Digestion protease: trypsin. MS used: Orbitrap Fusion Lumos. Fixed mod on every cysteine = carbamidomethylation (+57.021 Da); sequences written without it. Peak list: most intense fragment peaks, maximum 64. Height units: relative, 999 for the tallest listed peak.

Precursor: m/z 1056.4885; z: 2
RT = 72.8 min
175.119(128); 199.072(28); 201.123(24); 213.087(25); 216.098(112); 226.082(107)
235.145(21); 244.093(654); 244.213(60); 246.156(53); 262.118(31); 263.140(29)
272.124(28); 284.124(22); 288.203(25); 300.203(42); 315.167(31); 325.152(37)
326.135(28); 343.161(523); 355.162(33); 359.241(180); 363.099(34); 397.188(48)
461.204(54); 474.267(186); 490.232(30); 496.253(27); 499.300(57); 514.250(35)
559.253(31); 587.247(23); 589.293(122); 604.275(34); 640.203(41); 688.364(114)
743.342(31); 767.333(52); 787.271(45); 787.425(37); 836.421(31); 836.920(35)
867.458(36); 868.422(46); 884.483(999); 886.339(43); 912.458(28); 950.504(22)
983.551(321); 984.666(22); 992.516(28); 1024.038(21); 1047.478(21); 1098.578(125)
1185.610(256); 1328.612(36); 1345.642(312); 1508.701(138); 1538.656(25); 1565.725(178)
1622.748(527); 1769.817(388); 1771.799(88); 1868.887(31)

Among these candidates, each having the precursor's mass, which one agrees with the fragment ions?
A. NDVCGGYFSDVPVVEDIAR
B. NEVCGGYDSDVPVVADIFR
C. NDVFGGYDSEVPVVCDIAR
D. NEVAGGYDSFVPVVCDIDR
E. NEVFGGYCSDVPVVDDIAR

Choice E, NEVFGGYCSDVPVVDDIAR.

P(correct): 99%
Explained peaks: 175.119 -> y1+, 246.156 -> y2+, 359.241 -> y3+, 474.267 -> y4+, 589.293 -> y5+, 688.364 -> y6+, 787.425 -> y7+, 884.483 -> y8+, 983.551 -> y9+, 1098.578 -> y10+, 1185.610 -> y11+, 1345.642 -> y12+, 1508.701 -> y13+, 1565.725 -> y14+, 1622.748 -> y15+, 1769.817 -> y16+, 1868.887 -> y17+, 244.093 -> b2+, 343.161 -> b3+, 490.232 -> b4+, 604.275 -> b6+, 767.333 -> b7+, 867.458 -> y8-NH3+, 1328.612 -> y12-NH3+, 226.082 -> b2-H2O+, 325.152 -> b3-H2O+, 326.135 -> b3-NH3+, 587.247 -> b6-NH3+, 216.098 -> a2+, 315.167 -> a3+, 1047.478 -> precursor-H2O++, 262.118 -> FGG internal, 363.099 -> CSD internal